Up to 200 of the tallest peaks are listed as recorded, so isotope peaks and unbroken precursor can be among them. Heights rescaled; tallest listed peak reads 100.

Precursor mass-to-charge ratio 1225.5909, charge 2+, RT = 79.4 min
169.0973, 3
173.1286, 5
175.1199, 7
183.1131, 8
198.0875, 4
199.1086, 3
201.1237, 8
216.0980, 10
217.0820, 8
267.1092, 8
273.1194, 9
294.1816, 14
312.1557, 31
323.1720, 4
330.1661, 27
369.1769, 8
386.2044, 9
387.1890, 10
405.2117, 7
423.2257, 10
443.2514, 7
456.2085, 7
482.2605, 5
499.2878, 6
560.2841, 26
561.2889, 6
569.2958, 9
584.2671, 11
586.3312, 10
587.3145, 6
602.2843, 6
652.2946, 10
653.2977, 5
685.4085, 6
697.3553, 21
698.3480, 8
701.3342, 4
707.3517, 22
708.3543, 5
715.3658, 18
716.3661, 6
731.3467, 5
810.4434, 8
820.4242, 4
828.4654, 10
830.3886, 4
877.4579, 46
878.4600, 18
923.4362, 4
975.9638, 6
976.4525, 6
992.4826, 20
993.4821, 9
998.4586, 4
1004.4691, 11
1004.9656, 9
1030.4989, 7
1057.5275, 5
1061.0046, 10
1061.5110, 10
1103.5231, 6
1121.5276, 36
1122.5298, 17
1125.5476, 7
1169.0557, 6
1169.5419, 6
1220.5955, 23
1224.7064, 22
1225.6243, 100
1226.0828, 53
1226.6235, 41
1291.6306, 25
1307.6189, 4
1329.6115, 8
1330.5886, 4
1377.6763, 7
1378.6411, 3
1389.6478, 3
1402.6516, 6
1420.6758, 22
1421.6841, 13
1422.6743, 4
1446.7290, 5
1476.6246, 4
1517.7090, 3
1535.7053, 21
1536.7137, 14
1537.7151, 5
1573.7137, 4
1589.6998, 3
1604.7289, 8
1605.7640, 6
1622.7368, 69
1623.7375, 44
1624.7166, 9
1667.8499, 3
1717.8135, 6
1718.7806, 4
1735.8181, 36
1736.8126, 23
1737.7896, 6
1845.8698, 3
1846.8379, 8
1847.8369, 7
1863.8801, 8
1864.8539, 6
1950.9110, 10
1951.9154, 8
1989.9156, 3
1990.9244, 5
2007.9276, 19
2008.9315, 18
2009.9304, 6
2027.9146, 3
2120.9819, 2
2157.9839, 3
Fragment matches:
* 294.1816 = y2
* 423.2257 = y3
* 560.2841 = y4
* 707.3517 = y5
* 877.4579 = y7
* 992.4826 = y8
* 1121.5276 = y9
* 1220.5955 = y10
* 1291.6306 = y11
* 1420.6758 = y12
* 1535.7053 = y13
* 1622.7368 = y14
* 1735.8181 = y15
* 1863.8801 = y16
* 1950.9110 = y17
* 975.9638 = y17++
* 2007.9276 = y18
* 1004.4691 = y18++
* 1061.0046 = y19++
* 1169.0557 = y21++
* 201.1237 = b2
* 330.1661 = b3
* 443.2514 = b4
* 715.3658 = b7
* 1030.4989 = b10
* 1573.7137 = b15
* 405.2117 = y3-H2O
* 1103.5231 = y9-H2O
* 1402.6516 = y12-H2O
* 1604.7289 = y14-H2O
* 1717.8135 = y15-H2O
* 1718.7806 = y15-NH3
* 1845.8698 = y16-H2O
* 1846.8379 = y16-NH3
* 923.4362 = y16-H2O++
* 1989.9156 = y18-H2O
* 1990.9244 = y18-NH3
* 183.1131 = b2-H2O
* 312.1557 = b3-H2O
* 482.2605 = b5-H2O
* 569.2958 = b6-H2O
* 697.3553 = b7-H2O
* 810.4434 = b8-H2O
* 173.1286 = a2
* 198.0875 = int SQ-H2O
* 216.0980 = int SQ
* 217.0820 = int SE
* 267.1092 = int HE
* 273.1194 = int GSQ
* 386.2044 = int LGSQ
* 387.1890 = int SELG
* 561.2889 = y4 13C
* 708.3543 = y5 13C
* 716.3661 = b7 13C
* 878.4600 = y7 13C
* 993.4821 = y8 13C
* 1004.9656 = y18++ 13C
* 1061.5110 = y19++ 13C
* 1122.5298 = y9 13C
* 1421.6841 = y12 13C
* 1536.7137 = y13 13C
* 1537.7151 = y13 13C2
* 1623.7375 = y14 13C
* 1736.8126 = y15 13C
* 1847.8369 = y16-NH3 13C
* 1951.9154 = y17 13C
* 2008.9315 = y18 13C
* 2009.9304 = y18 13C2
Call: ISELGSQLSDEAVEDGLFHEFK
How sure: confident
Next best: n/a
PTMs: none
Calculated monoisotopic mass: 2449.1649 Da
Error: +1.0 ppm
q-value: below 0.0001
Protein match: RNA-binding protein 15 (Rbm15, Q0VBL3)
Species: Mus musculus

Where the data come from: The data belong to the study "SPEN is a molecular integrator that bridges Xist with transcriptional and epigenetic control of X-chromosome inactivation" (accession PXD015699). Sample origin: Mus musculus. Sample details: material: nuclear extract; extract: GFP-trap immunoprecipitate. The protease here was trypsin. The instrument was Q Exactive HF-X, and the fragmentation method was HCD.